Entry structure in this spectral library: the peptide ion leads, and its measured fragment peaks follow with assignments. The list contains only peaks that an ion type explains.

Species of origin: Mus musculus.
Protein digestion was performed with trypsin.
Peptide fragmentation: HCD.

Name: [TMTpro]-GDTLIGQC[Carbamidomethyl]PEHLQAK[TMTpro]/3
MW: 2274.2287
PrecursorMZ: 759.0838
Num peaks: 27
251.1507 184 int(HL)
305.2144 142 tag ion
450.7837 284 y(5) 2+
451.3204 716 y(1)
477.2649 324 b(2)
522.3573 694 y(2)
563.8312 225 y(7) 2+
578.3120 320 b(3)
633.3889 261 y(3)-NH3
643.8460 169 y(8) 2+
650.4161 999 y(3)
663.4002 154 a(4)
691.3947 840 b(4)
736.3859 133 y(10) 2+
756.8759 515 b(11) 2+
763.4998 777 y(4)
804.4783 780 b(5)
813.4202 205 b(12) 2+
813.9181 246 b(12) 2+ M+1
861.5010 263 b(6)
877.4468 230 b(13) 2+
900.5568 201 y(5)
989.5598 421 b(7)
1126.6536 315 y(7)
1149.5884 444 b(8)
1375.6869 293 b(10)
1471.7651 180 y(10)
Reliability: 99%

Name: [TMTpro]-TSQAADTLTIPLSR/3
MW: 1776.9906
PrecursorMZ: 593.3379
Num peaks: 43
143.0816 24 int(AA)
175.1191 83 y(1)
183.1494 41 int(IP-CO)
187.1443 87 int(TL-CO)
189.0871 30 int(DT-CO)
197.1285 27 int(TL-H2O)
199.0715 40 int(DT-H2O)
211.1443 35 int(IP)
215.1392 38 int(TL)
217.0821 86 int(DT)
236.6478 49 y(4) 2+
245.1247 27 y(2)-NH3
258.1088 53 int(AAD)
262.1513 35 y(2)
270.1089 63 int(ADT-H2O)
288.1194 37 int(ADT)
298.1765 57 int(PLS)
406.2625 104 b(1)
455.2618 113 y(4)-NH3
472.2881 769 y(4)
475.2843 69 b(2)-H2O
493.2944 95 b(2)
585.3722 252 y(5)
603.3428 40 b(3)-H2O
621.3532 483 b(3)
664.3958 33 a(4)
675.3633 36 b(4)-NH3
686.4194 999 y(6)
692.3903 435 b(4)
746.4011 23 b(5)-NH3
763.4276 264 b(5)
781.4949 30 y(7)-H2O
799.5042 271 y(7)
878.4547 278 b(6)
882.5415 36 y(8)-H2O
900.5519 166 y(8)
961.4918 164 b(7)-H2O
979.5007 133 b(7)
997.5685 100 y(9)-H2O
1015.5789 238 y(9)
1068.6049 48 y(10)-H2O
1086.6160 59 y(10)
1175.6241 73 b(9)-H2O
Reliability: 99%